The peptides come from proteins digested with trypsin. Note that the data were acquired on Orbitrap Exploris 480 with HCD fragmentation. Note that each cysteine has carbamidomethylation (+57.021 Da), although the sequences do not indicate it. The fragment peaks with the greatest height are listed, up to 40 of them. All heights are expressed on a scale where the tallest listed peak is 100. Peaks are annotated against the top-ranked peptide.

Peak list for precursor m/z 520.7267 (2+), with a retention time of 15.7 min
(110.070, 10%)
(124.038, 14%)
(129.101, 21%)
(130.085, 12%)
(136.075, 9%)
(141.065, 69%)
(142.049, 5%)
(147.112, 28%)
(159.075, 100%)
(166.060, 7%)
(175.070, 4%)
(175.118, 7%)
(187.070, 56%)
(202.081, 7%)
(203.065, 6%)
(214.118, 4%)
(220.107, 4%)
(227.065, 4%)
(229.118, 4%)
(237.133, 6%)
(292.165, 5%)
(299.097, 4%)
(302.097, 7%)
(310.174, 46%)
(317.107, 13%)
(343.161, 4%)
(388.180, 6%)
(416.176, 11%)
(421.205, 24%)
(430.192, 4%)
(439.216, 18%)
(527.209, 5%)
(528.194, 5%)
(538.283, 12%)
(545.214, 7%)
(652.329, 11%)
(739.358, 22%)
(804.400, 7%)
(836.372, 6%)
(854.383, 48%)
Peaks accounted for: y(1) = 147.112; y(2) = 310.174; y(3) = 439.216; y(4) = 538.283; y(5) = 652.329; y(6) = 739.358; y(7) = 854.383; b(2) = 187.070; b(3) = 302.097; y(1)-H2O = 129.101; y(1)-NH3 = 130.085; y(2)-H2O = 292.165; y(3)-H2O = 421.205; y(7)-H2O = 836.372; a(2) = 159.075; internal DS-CO = 175.070; internal SN = 202.081; internal DS = 203.065; internal NV = 214.118; internal VE = 229.118; internal DSN-H2O = 299.097; internal DSN = 317.107; internal NVE = 343.161; internal DSNV = 416.176; internal SNVE = 430.192; immonium Y = 136.075
Candidate: GEDSNVEYK
Match confidence: firm
Modifications: none | Formula: C43H65N11O19 | Theoretical neutral mass: 1039.4458 Da | Intensity explained: 76% | Cleavages seen: 7 of 8 | Neutral mass: 1039.439 Da | Residues the ladder does not order: G1-E2